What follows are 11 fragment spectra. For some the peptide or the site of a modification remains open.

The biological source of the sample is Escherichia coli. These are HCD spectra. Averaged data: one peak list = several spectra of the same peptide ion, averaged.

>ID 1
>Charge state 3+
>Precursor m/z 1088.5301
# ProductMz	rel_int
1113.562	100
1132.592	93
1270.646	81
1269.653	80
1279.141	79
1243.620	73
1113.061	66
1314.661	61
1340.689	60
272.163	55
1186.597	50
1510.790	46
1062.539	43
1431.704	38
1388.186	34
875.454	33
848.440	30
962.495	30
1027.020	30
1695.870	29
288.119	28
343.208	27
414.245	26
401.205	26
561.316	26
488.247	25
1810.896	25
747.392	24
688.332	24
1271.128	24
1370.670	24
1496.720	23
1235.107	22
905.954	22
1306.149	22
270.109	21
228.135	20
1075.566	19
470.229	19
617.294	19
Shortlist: {"SLAESFAAN(+0.98)FTAELDNAGLAHGTVQWFAAPR": "confident"}
Species: Escherichia coli
Fragment assignments: y3 at 343.208, y4 at 414.245, y5 at 561.316, y6 at 747.392, y7 at 875.454, y9 at 1075.566, y10 at 1132.592, y11 at 1269.653, y12 at 1340.689, y14 at 1510.790, y16 at 1695.870, y16 2+ at 848.440, y17 at 1810.896, y17 2+ at 905.954, y18 2+ at 962.495, y19 2+ at 1027.020, y20 2+ at 1062.539, y21 2+ at 1113.061, y22 2+ at 1186.597, b3 at 272.163, b4 at 401.205, b29 2+ at 1496.720, y23-H2O 2+ at 1235.107, y24-NH3 2+ at 1271.128, y25-H2O 2+ at 1306.149, b5-H2O at 470.229, b6-H2O at 617.294, b7-H2O at 688.332, int. VQ at 228.135, int. AES-H2O at 270.109, int. AES at 288.119, y21 2+ isotope at 1113.562, y11 isotope at 1270.646

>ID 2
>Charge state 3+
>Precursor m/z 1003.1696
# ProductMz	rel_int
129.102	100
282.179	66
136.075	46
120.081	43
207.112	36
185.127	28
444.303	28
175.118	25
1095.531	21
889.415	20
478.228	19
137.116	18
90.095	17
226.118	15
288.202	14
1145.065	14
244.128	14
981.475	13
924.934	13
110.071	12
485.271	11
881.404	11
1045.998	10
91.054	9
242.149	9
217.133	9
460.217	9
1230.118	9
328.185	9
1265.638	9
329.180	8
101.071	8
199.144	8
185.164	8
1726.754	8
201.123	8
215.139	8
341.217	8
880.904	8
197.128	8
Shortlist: {"SFKDAGLVVEIAPFGGEC(+57.02)SQNEIDRLR": "fairly confident"}
Species: Escherichia coli
Fragment assignments: y1 at 175.118, y2 at 288.202, y3 at 444.303, y15 2+ at 889.415, y16 2+ at 924.934, y17 2+ at 981.475, y18 2+ at 1045.998, y19 2+ at 1095.531, y20 2+ at 1145.065, y22 2+ at 1230.118, y23 2+ at 1265.638, b4 at 478.228, y15-NH3 2+ at 880.904, b4-H2O at 460.217, a2 at 207.112, int. IA at 185.127, int. VV at 199.144, int. AGL at 242.149, int. KD at 244.128, int. IAP at 282.179, int. VVE at 328.185, int. AGLV at 341.217, imm Q at 101.071, imm F at 120.081, y15-NH3 2+ isotope at 881.404

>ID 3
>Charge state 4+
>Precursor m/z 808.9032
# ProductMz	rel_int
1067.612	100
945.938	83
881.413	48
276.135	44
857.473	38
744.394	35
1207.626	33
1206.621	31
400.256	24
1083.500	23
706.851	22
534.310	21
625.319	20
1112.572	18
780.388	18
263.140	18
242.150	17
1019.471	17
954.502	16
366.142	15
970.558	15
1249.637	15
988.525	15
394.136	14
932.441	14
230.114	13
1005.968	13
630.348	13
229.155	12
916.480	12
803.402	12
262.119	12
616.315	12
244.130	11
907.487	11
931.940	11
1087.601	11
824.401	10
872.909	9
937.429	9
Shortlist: {"RLIQEQADASHYFSDEFQPLLNTEGPVK": "confident"}
Species: Escherichia coli
Fragment assignments: y4 at 400.256, y6 at 630.348, y7 at 744.394, y8 at 857.473, y9 at 970.558, y10 at 1067.612, y10 2+ at 534.310, b8 at 954.502, b10 at 1112.572, b11 at 1249.637, b11 2+ at 625.319, b12 2+ at 706.851, b13 2+ at 780.388, b15 2+ at 881.413, b16 2+ at 945.938, b17 2+ at 1019.471, b18 2+ at 1083.500, y2-NH3 at 229.155, b11-H2O 2+ at 616.315, b15-NH3 2+ at 872.909, b16-NH3 2+ at 937.429, int. IQ at 242.150, int. FQ at 276.135

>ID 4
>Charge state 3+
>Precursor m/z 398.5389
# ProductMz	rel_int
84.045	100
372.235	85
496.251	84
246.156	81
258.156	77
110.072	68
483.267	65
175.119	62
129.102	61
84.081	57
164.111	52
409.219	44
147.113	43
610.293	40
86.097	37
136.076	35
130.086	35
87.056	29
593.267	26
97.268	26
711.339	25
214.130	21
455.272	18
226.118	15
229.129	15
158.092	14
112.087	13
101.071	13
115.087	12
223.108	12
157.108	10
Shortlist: {"RTPQTNSYAR": "confident"}
Species: Escherichia coli
Fragment assignments: y1 at 175.119, y2 at 246.156, y3 at 409.219, y4 at 496.251, y5 at 610.293, y6 at 711.339, b2 at 258.156, b4 at 483.267, y1-H2O at 157.108, y1-NH3 at 158.092, y2-NH3 at 229.129, y5-NH3 at 593.267, a4 at 455.272, int. PQ at 226.118, imm Q-NH3 at 84.045, imm N at 87.056, imm Q at 101.071, imm R-NH3 at 112.087, imm Y at 136.076

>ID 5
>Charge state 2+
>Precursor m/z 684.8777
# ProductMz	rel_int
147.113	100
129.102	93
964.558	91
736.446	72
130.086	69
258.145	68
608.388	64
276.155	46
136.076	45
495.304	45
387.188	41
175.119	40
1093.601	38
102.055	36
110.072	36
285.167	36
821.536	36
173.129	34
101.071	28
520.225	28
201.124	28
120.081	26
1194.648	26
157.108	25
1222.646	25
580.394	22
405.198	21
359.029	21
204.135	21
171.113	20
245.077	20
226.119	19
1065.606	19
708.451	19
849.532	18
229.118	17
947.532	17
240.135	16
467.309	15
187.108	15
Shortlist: {"RQPLLQIDEEK": "confident"}
Species: Escherichia coli
Fragment assignments: y1 at 147.113, y2 at 276.155, y3 at 405.198, y4 at 520.225, b2 at 285.167, b4 at 495.304, b5 at 608.388, b6 at 736.446, b7 at 849.532, b8 at 964.558, b9 at 1093.601, b10 at 1222.646, y1-H2O at 129.102, y1-NH3 at 130.086, y2-H2O at 258.145, y3-H2O at 387.188, y10-H2O at 1194.648, b8-NH3 at 947.532, a4 at 467.309, a5 at 580.394, a6 at 708.451, a7 at 821.536, a9 at 1065.606, int. ID-CO at 201.124, int. QP at 226.119, int. ID at 229.118, int. DE at 245.077, imm Q at 101.071, imm E at 102.055

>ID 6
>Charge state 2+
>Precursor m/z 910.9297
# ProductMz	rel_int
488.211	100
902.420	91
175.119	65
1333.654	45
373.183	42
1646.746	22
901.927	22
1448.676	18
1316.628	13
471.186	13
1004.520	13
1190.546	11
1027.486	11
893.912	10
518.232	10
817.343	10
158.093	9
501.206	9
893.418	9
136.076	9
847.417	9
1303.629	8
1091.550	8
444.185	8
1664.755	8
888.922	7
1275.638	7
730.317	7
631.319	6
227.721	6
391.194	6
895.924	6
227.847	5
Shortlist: {"RTDDQNSPLYIGNGDR": "confident"}
Fragment assignments: y1 at 175.119, y5 at 518.232, y6 at 631.319, y9 at 1004.520, y10 at 1091.550, y12 at 1333.654, y13 at 1448.676, y15 at 1664.755, b3 at 373.183, b4 at 488.211, b6 at 730.317, b7 at 817.343, b9 at 1027.486, b10 at 1190.546, b11 at 1303.629, b15 at 1646.746, y1-NH3 at 158.093, y4-NH3 at 444.185, y5-NH3 at 501.206, y12-NH3 at 1316.628, b4-NH3 at 471.186, a11 at 1275.638, precursor-H2O 2+ at 901.927, precursor-NH3 2+ at 902.420, imm Y at 136.076

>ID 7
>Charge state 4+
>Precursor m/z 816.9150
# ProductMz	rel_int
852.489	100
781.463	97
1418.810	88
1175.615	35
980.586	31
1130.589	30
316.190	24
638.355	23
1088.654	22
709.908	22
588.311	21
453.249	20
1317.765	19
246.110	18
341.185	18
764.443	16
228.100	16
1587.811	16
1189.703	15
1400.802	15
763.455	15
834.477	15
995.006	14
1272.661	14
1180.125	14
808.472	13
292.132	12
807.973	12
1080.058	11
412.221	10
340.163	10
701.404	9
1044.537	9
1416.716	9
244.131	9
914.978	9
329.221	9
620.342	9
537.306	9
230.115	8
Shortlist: {"SASLAYQNAVTAVSEGKPDSIPAAEKFAAENK": "fairly confident"}
Species: Escherichia coli
Fragment assignments: y11 at 1175.615, y11 2+ at 588.311, y15 at 1587.811, y19 2+ at 995.006, y20 2+ at 1044.537, y21 2+ at 1080.058, y22 2+ at 1130.589, y23 2+ at 1180.125, y25 2+ at 1272.661, b3 at 246.110, y2-NH3 at 244.131, b3-H2O at 228.100, b4-H2O at 341.185, b5-H2O at 412.221

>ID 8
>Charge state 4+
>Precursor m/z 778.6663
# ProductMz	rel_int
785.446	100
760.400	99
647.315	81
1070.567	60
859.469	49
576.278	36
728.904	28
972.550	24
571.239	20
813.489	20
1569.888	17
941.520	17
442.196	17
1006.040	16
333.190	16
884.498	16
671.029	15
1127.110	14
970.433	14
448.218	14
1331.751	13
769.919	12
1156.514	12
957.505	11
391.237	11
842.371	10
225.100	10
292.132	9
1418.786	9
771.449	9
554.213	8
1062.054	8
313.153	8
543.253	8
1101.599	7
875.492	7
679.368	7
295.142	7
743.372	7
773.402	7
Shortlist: {"SGFINKEGTRPAVVIPTNEELVIAQDASR": "confident"}
Species: Escherichia coli
Fragment assignments: y3 at 333.190, y4 at 448.218, y5 at 576.278, y6 at 647.315, y7 at 760.400, y8 at 859.469, y9 at 972.550, y10 at 1101.599, b3 at 292.132, b13 2+ at 679.368, b14 2+ at 728.904, b15 at 1569.888, b15 2+ at 785.446, b17 2+ at 884.498, b18 2+ at 941.520, b19 2+ at 1006.040, b19 3+ at 671.029, b20 2+ at 1070.567, b21 2+ at 1127.110, y7-NH3 at 743.372, b17-H2O 2+ at 875.492, b20-NH3 2+ at 1062.054, int. PTN-H2O at 295.142, int. PTN at 313.153, int. PTNE at 442.196, int. PTNEE at 571.239

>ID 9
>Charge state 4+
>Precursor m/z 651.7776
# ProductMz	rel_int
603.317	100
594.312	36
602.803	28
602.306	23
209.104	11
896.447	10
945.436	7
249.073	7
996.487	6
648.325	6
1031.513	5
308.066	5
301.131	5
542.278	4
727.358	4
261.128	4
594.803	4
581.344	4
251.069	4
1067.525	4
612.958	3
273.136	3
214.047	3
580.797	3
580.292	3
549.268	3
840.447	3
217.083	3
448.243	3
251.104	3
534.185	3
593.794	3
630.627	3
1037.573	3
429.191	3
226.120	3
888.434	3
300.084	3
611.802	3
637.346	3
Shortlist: {"RFHTLS(+79.97)GGKPQVEGAEDYTDSDD": "tentative", "RFHT(+79.97)LSGGKPQVEGAEDYTDSDD": "doubtful", "RFHTLSGGKPQVEGAEDYT(+79.97)DSDD": "doubtful"}
Fragment assignments for the first candidate: y2 at 249.073, b15 3+ at 549.268, b17 2+ at 945.436, b17 3+ at 630.627, b17-H3PO4 2+ at 896.447

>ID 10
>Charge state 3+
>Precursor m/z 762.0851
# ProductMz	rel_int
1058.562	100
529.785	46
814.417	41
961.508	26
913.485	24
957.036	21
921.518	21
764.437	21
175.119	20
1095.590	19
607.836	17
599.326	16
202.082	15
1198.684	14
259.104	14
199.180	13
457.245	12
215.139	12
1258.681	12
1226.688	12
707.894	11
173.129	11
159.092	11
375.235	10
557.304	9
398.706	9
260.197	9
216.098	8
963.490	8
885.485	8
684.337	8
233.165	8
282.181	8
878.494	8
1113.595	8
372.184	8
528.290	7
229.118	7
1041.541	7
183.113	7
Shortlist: {"RNSGLASQVISLPPFQVDLSR": "confident"}
Species: Escherichia coli
Fragment assignments: y1 at 175.119, y3 at 375.235, y8 at 961.508, y9 at 1058.562, y9 2+ at 529.785, y11 at 1258.681, b5 at 528.290, b6 at 599.326, b8 at 814.417, b9 at 913.485, b9 2+ at 457.245, b11 at 1113.595, b11 2+ at 557.304, b12 at 1226.688, y9-NH3 at 1041.541, b8-H2O 2+ at 398.706, b11-H2O at 1095.590, a9 at 885.485, a12 at 1198.684, int. NS at 202.082, int. SQ at 216.098, int. DL at 229.118, int. NSG at 259.104, int. NSGL at 372.184, int. PPFQVD at 684.337

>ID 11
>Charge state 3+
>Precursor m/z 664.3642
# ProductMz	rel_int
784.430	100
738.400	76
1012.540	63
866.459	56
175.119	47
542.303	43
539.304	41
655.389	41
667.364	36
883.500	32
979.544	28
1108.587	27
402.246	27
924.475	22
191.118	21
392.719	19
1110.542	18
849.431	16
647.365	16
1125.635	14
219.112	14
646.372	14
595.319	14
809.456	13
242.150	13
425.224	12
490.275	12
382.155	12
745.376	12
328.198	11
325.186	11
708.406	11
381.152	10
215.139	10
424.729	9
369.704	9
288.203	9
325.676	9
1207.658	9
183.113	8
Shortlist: {"RTVNALEVELQAQHNLR": "confident"}
Fragment assignments: y1 at 175.119, y2 at 288.203, y3 at 402.246, y4 at 539.304, y5 at 667.364, y6 at 738.400, y6 2+ at 369.704, y7 at 866.459, y8 at 979.544, y8 2+ at 490.275, y9 at 1108.587, y10 at 1207.658, b5 at 542.303, b6 at 655.389, b6 2+ at 328.198, b7 at 784.430, b7 2+ at 392.719, b8 at 883.500, b9 at 1012.540, b10 at 1125.635, y7-NH3 at 849.431, y7-NH3 2+ at 425.224, int. LQ at 242.150